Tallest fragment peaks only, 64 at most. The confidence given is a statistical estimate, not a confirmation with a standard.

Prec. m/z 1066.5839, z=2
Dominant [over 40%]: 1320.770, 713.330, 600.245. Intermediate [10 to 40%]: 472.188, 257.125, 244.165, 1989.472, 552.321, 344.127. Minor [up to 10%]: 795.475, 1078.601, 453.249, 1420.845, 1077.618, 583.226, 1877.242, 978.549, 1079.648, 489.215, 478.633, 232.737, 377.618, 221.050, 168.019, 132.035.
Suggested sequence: C[Pyro-carbamidomethyl]SLQQLVPMLLAPQNLVPK
Reliability: 40%
Assignments: 244.165 is y2, 257.125 is internal QQ, 344.127 is b3, 453.249 is internal PQNL, 472.188 is b4, 583.226 is b5-NH3, 600.245 is b5, 713.330 is b6, 795.475 is y7, 1320.770 is y12

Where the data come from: Species in the dataset: Spodoptera frugiperda and Trichoplusia ni. Sample details: strain: High Five; material: cells; extract: tryptic peptides, high pH reversed-phase prefractionated; method: MaxQuant Andromeda peak list, HCD FTMS. enzyme=trypsin. These are deconvoluted peaks, so an ion of higher charge, the precursor included, can appear at its 1+ m/z.